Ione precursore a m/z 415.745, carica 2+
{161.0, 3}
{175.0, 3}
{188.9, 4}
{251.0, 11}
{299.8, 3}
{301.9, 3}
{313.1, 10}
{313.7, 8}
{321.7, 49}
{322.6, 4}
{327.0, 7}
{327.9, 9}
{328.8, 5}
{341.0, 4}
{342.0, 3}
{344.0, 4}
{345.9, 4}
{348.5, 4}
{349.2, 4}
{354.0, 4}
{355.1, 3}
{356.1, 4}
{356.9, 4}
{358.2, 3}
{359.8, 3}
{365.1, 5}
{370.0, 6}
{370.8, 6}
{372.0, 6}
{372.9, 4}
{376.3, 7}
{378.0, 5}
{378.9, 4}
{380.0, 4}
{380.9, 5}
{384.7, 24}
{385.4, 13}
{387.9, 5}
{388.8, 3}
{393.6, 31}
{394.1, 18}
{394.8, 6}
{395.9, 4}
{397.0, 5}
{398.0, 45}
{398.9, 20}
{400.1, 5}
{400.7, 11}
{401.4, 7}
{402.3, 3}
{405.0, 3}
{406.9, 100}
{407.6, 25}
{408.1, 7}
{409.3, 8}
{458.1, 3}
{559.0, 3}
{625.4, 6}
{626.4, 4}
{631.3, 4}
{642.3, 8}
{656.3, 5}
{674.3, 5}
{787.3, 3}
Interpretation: TSPLRTR, 80%
Measured neutral mass: 829.475 Da
Peak labels:
ion	m/z
y1	175.0
y5 2+	321.7
prec-H2O 2+	406.9
y5-NH3	625.4
y5	642.3
b6	656.3

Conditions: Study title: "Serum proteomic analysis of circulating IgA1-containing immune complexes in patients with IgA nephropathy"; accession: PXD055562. The sample was obtained from Homo sapiens. Proteins were cut into peptides with trypsin. Data acquired on LTQ Orbitrap Velos. MS2 resolution: low (0.5 m/z tolerance).